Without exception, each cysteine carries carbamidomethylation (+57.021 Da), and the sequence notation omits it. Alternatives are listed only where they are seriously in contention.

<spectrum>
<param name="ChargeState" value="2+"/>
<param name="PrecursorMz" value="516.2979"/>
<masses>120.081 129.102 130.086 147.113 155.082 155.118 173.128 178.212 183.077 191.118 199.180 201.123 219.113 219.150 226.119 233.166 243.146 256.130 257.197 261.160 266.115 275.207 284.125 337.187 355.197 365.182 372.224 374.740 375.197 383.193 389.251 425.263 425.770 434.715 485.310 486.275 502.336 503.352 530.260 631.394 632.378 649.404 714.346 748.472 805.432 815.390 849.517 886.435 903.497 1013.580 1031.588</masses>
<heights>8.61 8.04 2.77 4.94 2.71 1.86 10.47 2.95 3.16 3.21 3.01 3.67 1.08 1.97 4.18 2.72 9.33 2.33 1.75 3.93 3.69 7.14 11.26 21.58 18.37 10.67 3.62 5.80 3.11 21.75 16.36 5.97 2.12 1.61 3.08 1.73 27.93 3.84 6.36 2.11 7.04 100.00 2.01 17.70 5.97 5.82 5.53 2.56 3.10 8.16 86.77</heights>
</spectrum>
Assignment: (pyro)-QATVFLNKK
Probability correct: 99%
Other contenders: n/a
Modified residues: cyclisation to pyroglutamate on the N-terminus
Chemical formula: C48H78N12O13
Monoisotopic mass: 1030.5811 Da
Error: +0.1 ppm
Share of listed intensity explained: 84%
Neutral mass: 1030.581 Da
Residues whose order the peaks leave open: Q1-A2
Matched peaks: 147.11 [y1+], 275.21 [y2+], 389.25 [y3+], 502.34 [y4+], 649.40 [y5+], 748.47 [y6+], 374.74 [y6++], 849.52 [y7+], 425.26 [y7++], 183.08 [b2+], 284.13 [b3+], 383.19 [b4+], 530.26 [b5+], 129.10 [y1-H2O+], 130.09 [y1-NH3+], 257.20 [y2-H2O+], 372.22 [y3-NH3+], 485.31 [y4-NH3+], 632.38 [y5-NH3+], 266.12 [b3-H2O+], 365.18 [b4-H2O+], 155.08 [a2+], 256.13 [a3+], 355.20 [a4+], 1031.59 [precursor+], 173.13 [internal TV-CO], 201.12 [internal TV], 233.17 [internal FL-CO], 243.15 [internal NK], 261.16 [internal FL], 120.08 [imm(F)]

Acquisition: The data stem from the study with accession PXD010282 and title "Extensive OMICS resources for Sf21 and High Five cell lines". The study covers Spodoptera frugiperda and Trichoplusia ni. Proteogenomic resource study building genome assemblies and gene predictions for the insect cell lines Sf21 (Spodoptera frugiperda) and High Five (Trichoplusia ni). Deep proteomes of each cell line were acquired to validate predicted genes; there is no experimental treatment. Recorded for this sample: strain: High Five; material: cells; extract: tryptic peptides, high pH reversed-phase prefractionated; method: MaxQuant Andromeda peak list, HCD FTMS. Protease for the digest: trypsin. Fragment peaks have been charge-reduced to 1+ wherever their charge could be determined.